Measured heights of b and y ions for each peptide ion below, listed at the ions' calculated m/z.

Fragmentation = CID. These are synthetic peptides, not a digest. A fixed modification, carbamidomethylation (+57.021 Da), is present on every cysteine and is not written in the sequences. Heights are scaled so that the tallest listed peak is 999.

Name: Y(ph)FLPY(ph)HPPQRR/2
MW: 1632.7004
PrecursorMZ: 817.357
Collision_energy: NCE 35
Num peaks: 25
327.196 20 y5 2+
331.220 20 y2
391.105 50 b2
395.725 90 y6 2+
459.279 20 y3
504.189 60 b3
517.240 210 y7 2+
539.695 20 b7 2+
556.331 220 y4
565.766 999 y8 2+
588.222 10 b8 2+
601.242 20 b4
622.308 240 y9 2+
652.251 150 b9 2+
653.384 749 y5
695.843 60 y10 2+
730.302 30 b10 2+
790.443 160 y6
844.272 40 b5
981.331 460 b6
1033.473 30 y7
1078.384 30 b7
1130.526 80 y8
1303.495 20 b9
1459.596 50 b10

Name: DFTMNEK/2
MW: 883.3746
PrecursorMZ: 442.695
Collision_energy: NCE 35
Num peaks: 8
263.103 350 b2
311.647 10 y5 2+
364.150 100 b3
385.181 30 y6 2+
390.198 60 y3
521.239 180 y4
622.286 999 y5
738.276 10 b6

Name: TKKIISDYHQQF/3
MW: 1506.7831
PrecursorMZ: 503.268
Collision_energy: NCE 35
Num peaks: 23
166.086 70 y1
230.150 20 b2
292.710 50 b5 2+
294.145 10 y2
336.226 20 b6 2+
358.245 10 b3
393.740 80 b7 2+
422.203 20 y3
462.696 20 y7 2+
471.329 30 b4
475.271 40 b8 2+
543.801 180 b9 2+
559.262 20 y4
575.780 10 y9 2+
584.413 30 b5
607.830 280 b10 2+
639.828 60 y10 2+
671.859 999 b11 2+
703.875 20 y11 2+
722.326 40 y5
786.472 20 b7
837.353 20 y6
924.385 20 y7